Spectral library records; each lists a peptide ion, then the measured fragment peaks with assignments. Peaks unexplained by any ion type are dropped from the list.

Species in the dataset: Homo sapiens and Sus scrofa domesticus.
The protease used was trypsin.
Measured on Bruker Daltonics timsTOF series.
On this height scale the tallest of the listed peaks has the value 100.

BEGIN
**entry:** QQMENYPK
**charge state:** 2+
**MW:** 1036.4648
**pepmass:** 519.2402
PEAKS
pico 257.121 intens. 11 [b2]
pico 371.140 intens. 12 [b3-NH3]
pico 375.136 intens. 10 [internal-MEN]
pico 407.227 intens. 13 [y3]
pico 510.233 intens. 13 [prec-H2O 2+]
pico 510.736 intens. 100 [prec-NH3 2+]
pico 521.277 intens. 24 [y4]
pico 613.242 intens. 16 [b5-H2O]
pico 632.306 intens. 21 [y5-H2O]
pico 633.291 intens. 38 [y5-NH3]
pico 650.317 intens. 13 [y5]
pico 763.340 intens. 14 [y6-H2O]
pico 776.314 intens. 15 [b6-H2O]
pico 781.354 intens. 55 [y6]
pico 909.410 intens. 7 [y7]
END
Confidence in the match: 99%

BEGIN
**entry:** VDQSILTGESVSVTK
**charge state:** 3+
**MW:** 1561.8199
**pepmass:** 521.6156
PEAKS
pico 248.156 intens. 15 [y2]
pico 274.102 intens. 11 [internal-GES]
pico 288.119 intens. 9 [internal-TGE]
pico 412.185 intens. 28 [b4-H2O]
pico 416.249 intens. 9 [y4-H2O]
pico 430.189 intens. 20 [b4]
pico 434.259 intens. 50 [y4]
pico 454.240 intens. 11 [y9 2+]
pico 515.281 intens. 19 [a5]
pico 525.266 intens. 35 [b5-H2O]
pico 543.276 intens. 22 [b5]
pico 620.361 intens. 100 [y6]
pico 638.353 intens. 22 [b6-H2O]
pico 740.386 intens. 8 [b7-NH3]
pico 749.401 intens. 14 [y7]
pico 788.408 intens. 10 [y8-H2O]
pico 806.424 intens. 75 [y8]
pico 907.470 intens. 32 [y9]
pico 1002.544 intens. 8 [y10-H2O]
END
Confidence in the match: 99%

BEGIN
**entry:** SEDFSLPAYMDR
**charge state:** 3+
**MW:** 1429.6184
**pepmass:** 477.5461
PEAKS
pico 350.137 intens. 11 [internal-DFS]
pico 366.149 intens. 4 [internal-AYM]
pico 376.672 intens. 19 [y6 2+]
pico 421.183 intens. 27 [y3]
pico 479.180 intens. 8 [b4]
pico 548.199 intens. 32 [b5-H2O]
pico 566.210 intens. 18 [b5]
pico 584.249 intens. 58 [y4]
pico 655.291 intens. 100 [y5]
pico 661.289 intens. 7 [b6-H2O]
pico 752.342 intens. 99 [y6]
END
Confidence in the match: 99%

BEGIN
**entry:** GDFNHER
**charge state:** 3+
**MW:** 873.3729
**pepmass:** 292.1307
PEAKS
pico 269.621 intens. 29 [y4-NH3 2+]
pico 278.133 intens. 7 [y4 2+]
pico 304.160 intens. 28 [y2]
pico 343.152 intens. 14 [y5-NH3 2+]
pico 351.667 intens. 12 [y5 2+]
pico 381.152 intens. 5 [internal-NHE]
pico 399.175 intens. 3 [internal-FNH]
pico 409.181 intens. 11 [y6 2+]
pico 423.210 intens. 4 [y3-H2O]
pico 424.193 intens. 10 [y3-NH3]
pico 441.222 intens. 55 [y3]
pico 538.237 intens. 39 [y4-NH3]
pico 555.267 intens. 100 [y4]
pico 702.329 intens. 7 [y5]
END
Confidence in the match: 95%

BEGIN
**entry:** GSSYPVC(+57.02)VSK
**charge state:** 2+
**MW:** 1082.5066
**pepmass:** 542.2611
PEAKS
pico 345.185 intens. 16 [y6 2+]
pico 357.157 intens. 9 [internal-PVC(+57.02)]
pico 377.142 intens. 9 [b4-H2O]
pico 456.229 intens. 11 [internal-PVC(+57.02)V]
pico 461.230 intens. 6 [y8-H2O 2+]
pico 492.214 intens. 3 [b5]
pico 493.243 intens. 30 [y4]
pico 533.260 intens. 5 [prec-H2O 2+]
pico 574.295 intens. 7 [y5-H2O]
pico 592.308 intens. 5 [y5]
pico 689.365 intens. 100 [y6]
pico 852.434 intens. 5 [y7]
pico 939.464 intens. 3 [y8]
END
Confidence in the match: 99%